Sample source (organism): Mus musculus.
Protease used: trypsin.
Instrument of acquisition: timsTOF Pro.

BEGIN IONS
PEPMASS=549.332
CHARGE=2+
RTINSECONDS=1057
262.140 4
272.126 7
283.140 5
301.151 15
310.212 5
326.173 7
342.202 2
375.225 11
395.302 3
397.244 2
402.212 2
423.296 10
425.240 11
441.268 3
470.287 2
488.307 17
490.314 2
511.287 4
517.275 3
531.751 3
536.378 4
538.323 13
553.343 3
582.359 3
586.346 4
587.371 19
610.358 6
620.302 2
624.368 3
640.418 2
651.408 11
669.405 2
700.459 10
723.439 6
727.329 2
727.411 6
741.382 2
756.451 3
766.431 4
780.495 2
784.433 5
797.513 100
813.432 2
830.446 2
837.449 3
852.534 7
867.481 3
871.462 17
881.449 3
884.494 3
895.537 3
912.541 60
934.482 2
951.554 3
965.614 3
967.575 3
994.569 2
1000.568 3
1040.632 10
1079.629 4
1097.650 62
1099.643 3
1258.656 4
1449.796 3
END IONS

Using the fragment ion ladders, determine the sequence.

In neutral form, the 2+ precursor at m/z 549.332 has a mass of 1096.649 Da.

The y ladder begins at 19.018 (water plus a proton) and is read from the C-terminus:
y2 262.140: +243.122 = a gap, perhaps D + K, or R + S
y3 375.225: +113.085 = L/I
y4 488.307: +113.082 = L/I
y5 587.371: +99.064 = V
y6 700.459: +113.088 = L/I
y7 797.513: +97.054 = P
y8 912.541: +115.028 = D
y9 1040.632: +128.091 = K
Gap between the last y ion and the whole peptide (MH+): 57.02 = G

b series from the N-terminal end, starting value H+ (1.007):
b ion 301.151: +300.144 = a stretch of undetermined residues
b ion 511.287: +210.136 = a gap, perhaps L/I + P
b ion 610.358: +99.071 = V
b ion 723.439: +113.081 = L/I
b ion 951.554: +228.115 = a gap, perhaps D + L/I, or E + V
From the last b ion to the whole peptide (MH+, less water): 128.09 = K

Given the precursor mass, the b ion at 951.554 and the y ion at 262.140 break bonds that are 115.03 apart: D

GKDPLVLLDK matches; calculated mass 1096.649 Da. The steps do not tell L from I, so the letters chosen there are not shown by the ladders.

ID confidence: 0.99
Peaks accounted for: y2 262.140 | b3-H2O 283.140 | b3 301.151 | internal PLV 310.212 | internal DPL 326.173 | internal LLD 342.202 | y3 375.225 | internal PLVL 423.296 | internal DPLV 425.240 | internal VLLD 441.268 | y4 488.307 | b5 511.287 | internal PLVLL 536.378 | a6 582.359 | y5 587.371 | b6 610.358 | internal PLVLLD 651.408 | y6 700.459 | b7 723.439 | y7-NH3 780.495 | y7 797.513 | y8 912.541 | b9 951.554 | y9 1040.632 | precursor 1097.650